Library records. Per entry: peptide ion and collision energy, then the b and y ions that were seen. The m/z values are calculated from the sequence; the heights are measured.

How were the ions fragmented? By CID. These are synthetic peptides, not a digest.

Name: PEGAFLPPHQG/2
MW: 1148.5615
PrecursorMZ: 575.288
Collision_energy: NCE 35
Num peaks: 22
204.10 1 y2
227.10 6 b2
284.12 5 b3
341.16 5 y3
355.16 7 b4
398.21 3 y7²⁺
433.73 1 y8²⁺
438.21 4 y4
462.24 13 y9²⁺
473.74 8 b9²⁺
502.23 16 b5
526.76 3 y10²⁺
535.26 100 y5
537.77 39 b10²⁺
615.31 64 b6
648.35 13 y6
712.37 4 b7
795.41 9 y7
866.45 1 y8
923.47 13 y9
946.48 6 b9
1052.52 2 y10

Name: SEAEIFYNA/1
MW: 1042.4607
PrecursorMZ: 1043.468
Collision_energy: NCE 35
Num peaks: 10
367.16 2 y3
417.16 5 b4
514.23 21 y4
530.25 22 b5
627.31 12 y5
677.31 47 b6
756.36 9 y6
827.39 10 y7
840.38 100 b7
954.42 67 b8

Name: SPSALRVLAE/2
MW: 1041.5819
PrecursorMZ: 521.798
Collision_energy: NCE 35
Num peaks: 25
148.06 3 y1
185.09 11 b2
219.10 52 y2
272.12 3 b3
306.68 5 b6²⁺
332.18 5 y3
343.16 7 b4
350.72 2 y6²⁺
356.21 5 b7²⁺
386.24 2 y7²⁺
412.75 22 b8²⁺
429.76 9 y8²⁺
431.25 9 y4
448.27 49 b9²⁺
456.25 12 b5
478.28 28 y9²⁺
587.35 21 y5
612.35 15 b6
700.44 27 y6
711.41 26 b7
771.47 10 y7
824.50 100 b8
858.50 22 y8
895.54 32 b9
955.56 1 y9

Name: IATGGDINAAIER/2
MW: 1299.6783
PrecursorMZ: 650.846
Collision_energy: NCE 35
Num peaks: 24
286.18 5 b3
304.16 9 y2
343.20 1 b4
400.22 2 b5
417.25 10 y3
451.24 1 y8²⁺
479.75 2 y9²⁺
488.28 13 y4
508.26 2 y10²⁺
515.25 5 b6
559.32 100 y5
594.30 1 y12²⁺
628.33 12 b7
673.36 23 y6
742.37 4 b8
786.45 13 y7
813.41 7 b9
884.45 5 b10
901.47 8 y8
958.50 12 y9
997.53 5 b11
1015.52 19 y10
1116.56 13 y11
1126.57 3 b12

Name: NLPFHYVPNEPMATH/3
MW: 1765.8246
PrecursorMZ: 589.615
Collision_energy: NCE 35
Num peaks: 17
228.13 5 b2
278.63 4 y5²⁺
436.23 8 b7²⁺
448.70 53 y8²⁺
459.20 1 y4
484.75 1 b8²⁺
498.23 1 y9²⁺
541.77 2 b9²⁺
556.25 13 y5
606.30 6 b10²⁺
685.30 2 y6
770.36 100 y13²⁺
799.34 2 y7
806.38 1 b14²⁺
871.45 22 b7
896.39 9 y8
1211.58 1 b10

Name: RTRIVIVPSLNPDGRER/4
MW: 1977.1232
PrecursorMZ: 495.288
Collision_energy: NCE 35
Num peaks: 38
175.12 5 y1
207.63 2 b3²⁺
230.63 1 y3²⁺
259.15 76 y4²⁺
304.16 3 y2
313.71 1 b5²⁺
316.66 2 y5²⁺
365.19 8 y6²⁺
370.25 4 b6²⁺
380.86 3 y10³⁺
414.26 3 b3
419.78 10 b7²⁺
422.21 4 y7²⁺
449.61 1 b12³⁺
468.31 2 b8²⁺
478.75 3 y8²⁺
484.60 4 y13³⁺
487.96 2 b13³⁺
511.83 19 b9²⁺
517.28 4 y4
522.27 3 y9²⁺
527.34 8 b4
559.00 5 b15³⁺
568.37 17 b10²⁺
570.79 30 y10²⁺
602.01 24 b16³⁺
608.01 14 y16³⁺
620.33 7 y11²⁺
625.39 32 b11²⁺
626.41 10 b5
632.31 4 y5
673.92 3 b12²⁺
676.87 4 y12²⁺
726.40 1 y13²⁺
729.36 2 y6
731.43 100 b13²⁺
782.94 4 y14²⁺
838.56 2 b7

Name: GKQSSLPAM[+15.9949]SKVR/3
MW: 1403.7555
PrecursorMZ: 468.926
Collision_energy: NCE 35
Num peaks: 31
175.12 7 y1
186.12 24 b2
201.11 3 b4²⁺
244.63 1 b5²⁺
274.19 5 y2
301.17 1 b6²⁺
314.18 11 b3
318.68 6 y5²⁺
349.70 3 b7²⁺
354.20 3 y6²⁺
385.21 5 b8²⁺
401.21 17 b4
402.28 8 y3
402.72 82 y7²⁺
458.73 3 b9²⁺
459.27 30 y8²⁺
488.25 3 b5
489.31 12 y4
502.25 2 b10²⁺
502.78 24 y9²⁺
546.30 61 y10²⁺
566.29 13 b11²⁺
601.33 100 b6
610.33 73 y11²⁺
615.83 8 b12²⁺
636.35 8 y5
707.39 5 y6
769.42 4 b8
804.44 22 y7
917.52 1 y8
1004.56 2 y9

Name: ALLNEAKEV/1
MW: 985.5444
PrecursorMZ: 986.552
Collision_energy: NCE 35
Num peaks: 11
298.21 2 b3
375.22 6 y3
412.26 1 b4
446.26 8 y4
541.30 10 b5
575.30 3 y5
612.34 22 b6
689.35 8 y6
740.43 15 b7
802.43 8 y7
869.47 100 b8

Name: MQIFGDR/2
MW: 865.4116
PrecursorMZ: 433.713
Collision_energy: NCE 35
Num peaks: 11
175.12 2 y1
247.62 2 y4²⁺
260.11 52 b2
347.17 11 y3
368.19 4 y6²⁺
373.19 21 b3
494.24 44 y4
520.26 4 b4
607.32 100 y5
692.31 2 b6
735.38 9 y6

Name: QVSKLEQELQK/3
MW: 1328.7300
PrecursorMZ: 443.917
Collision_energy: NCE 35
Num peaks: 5
388.26 22 y3
508.29 11 y8²⁺
517.30 22 y4
551.81 100 y9²⁺
645.36 33 y5